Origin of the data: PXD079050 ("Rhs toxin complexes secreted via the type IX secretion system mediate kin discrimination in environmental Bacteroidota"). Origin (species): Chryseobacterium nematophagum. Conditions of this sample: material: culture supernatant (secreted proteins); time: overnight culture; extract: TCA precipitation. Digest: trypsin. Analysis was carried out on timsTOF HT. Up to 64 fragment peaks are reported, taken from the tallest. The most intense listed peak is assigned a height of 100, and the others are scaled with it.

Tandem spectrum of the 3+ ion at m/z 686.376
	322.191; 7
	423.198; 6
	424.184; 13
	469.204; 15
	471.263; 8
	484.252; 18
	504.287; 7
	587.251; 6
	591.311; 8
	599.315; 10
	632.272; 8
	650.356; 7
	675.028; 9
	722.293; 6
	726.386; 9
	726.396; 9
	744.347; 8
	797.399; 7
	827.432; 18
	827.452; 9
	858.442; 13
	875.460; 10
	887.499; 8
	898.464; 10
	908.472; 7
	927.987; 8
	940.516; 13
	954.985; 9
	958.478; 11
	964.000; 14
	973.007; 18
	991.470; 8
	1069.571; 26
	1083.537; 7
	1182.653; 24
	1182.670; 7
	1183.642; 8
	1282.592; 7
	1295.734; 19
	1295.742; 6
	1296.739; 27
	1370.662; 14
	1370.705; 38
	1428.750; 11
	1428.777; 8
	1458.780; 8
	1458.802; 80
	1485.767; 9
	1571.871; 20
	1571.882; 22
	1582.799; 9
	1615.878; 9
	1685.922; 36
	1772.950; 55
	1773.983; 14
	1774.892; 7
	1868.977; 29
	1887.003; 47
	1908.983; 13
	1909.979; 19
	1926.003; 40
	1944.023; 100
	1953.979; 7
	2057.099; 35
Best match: LGNSNIYIIELTNKHAEK (very high)
Theoretical neutral mass: 2056.0953 Da
Explained intensity: 62%
Measured neutral mass: 2056.106 Da
Residues whose order the peaks leave open: N13-K14, H15-K18
Annotated peaks: y4 at 484.252, y6 +NK at 726.386, y7 +T at 827.432, y8 +L at 940.516, y9 +E at 1069.571, y10 +I at 1182.653, y11 +I at 1295.734, y12 +Y at 1458.802, y13 +I at 1571.882, y14 +N at 1685.922, y15 +S at 1772.950, y16 +N at 1887.003, y17 +G at 1944.023, b6 at 599.315, b8 +YI at 875.460, y16-H2O at 1868.977, y17-H2O at 1926.003, y17-NH3^2 at 964.000, b5-NH3 at 469.204, b8-NH3 at 858.442, b13-NH3 at 1428.750, p at 2057.099, y11+i at 1296.739